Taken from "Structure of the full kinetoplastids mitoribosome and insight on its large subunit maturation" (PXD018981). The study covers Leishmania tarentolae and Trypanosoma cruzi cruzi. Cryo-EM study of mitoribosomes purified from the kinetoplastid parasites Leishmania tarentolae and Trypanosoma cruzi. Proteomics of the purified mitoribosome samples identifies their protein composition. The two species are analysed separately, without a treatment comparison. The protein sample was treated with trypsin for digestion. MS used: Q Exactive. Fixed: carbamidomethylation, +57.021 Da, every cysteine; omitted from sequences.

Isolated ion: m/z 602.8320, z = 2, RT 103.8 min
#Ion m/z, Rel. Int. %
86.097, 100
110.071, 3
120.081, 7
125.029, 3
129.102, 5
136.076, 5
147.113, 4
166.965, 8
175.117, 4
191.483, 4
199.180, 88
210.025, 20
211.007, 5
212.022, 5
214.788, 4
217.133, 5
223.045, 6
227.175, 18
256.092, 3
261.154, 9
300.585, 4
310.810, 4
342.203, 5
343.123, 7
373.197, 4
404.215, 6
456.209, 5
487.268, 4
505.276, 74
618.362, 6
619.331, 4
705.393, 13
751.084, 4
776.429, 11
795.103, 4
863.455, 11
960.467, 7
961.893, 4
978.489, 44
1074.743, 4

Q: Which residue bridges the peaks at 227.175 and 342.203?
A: The gap amounts to 115.028; the matching residue is aspartate (D) at residue mass 115.027.

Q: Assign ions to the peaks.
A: imm. L/I 86.097, imm. F 120.081, y1-H2O 129.102, y1 147.113, a2 199.180, b2 227.175, y3 261.154, b3 342.203, y5 505.276, y6 618.362, y7 705.393, y8 776.429, y9 863.455, y10 978.489

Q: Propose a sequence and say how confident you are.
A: LIDSASLPFGGK - 0.99

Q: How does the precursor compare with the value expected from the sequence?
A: The mass error is -0.4 ppm, as the calculated m/z is 602.8322.

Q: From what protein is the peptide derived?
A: Uncharacterized protein (ECC02_003325, A0A7J6YAK2, Trypanosoma cruzi), residues 1041 to 1052 (shared; other genes: 1).